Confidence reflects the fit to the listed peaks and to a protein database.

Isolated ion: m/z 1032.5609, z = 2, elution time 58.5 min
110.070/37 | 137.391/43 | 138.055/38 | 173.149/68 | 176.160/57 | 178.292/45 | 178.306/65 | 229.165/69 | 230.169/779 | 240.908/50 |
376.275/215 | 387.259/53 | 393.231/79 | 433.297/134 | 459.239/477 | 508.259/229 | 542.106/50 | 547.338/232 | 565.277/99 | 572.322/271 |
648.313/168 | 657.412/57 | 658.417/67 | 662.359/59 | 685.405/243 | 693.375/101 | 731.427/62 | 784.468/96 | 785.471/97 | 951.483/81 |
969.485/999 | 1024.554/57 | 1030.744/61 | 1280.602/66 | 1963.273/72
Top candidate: [+229.1629]-GGDIIVQNSAFADNGK[+229.1629] (99%)
Intensity explained: 49% | Taxon: Mus musculus | Order taken from the database: G1-D3, Q7-A12
Peaks accounted for:
m/z 376.275: y1
m/z 433.297: y2
m/z 547.338: y3
m/z 662.359: y4
m/z 459.239: b3
m/z 572.322: b4
m/z 685.405: b5
m/z 784.468: b6
m/z 657.412: a5
m/z 230.169: intact tag
m/z 785.471: b6 M+1

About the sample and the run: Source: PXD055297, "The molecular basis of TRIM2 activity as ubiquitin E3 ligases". Organisms in this study: Homo sapiens and Mus musculus. Sample conditions: method: TMT isobaric labelling, high pH reversed-phase fractionation, nanoLC-MS/MS DDA; fraction: fraction 11. Proteolysis: trypsin. For these spectra the fragmentation method was HCD.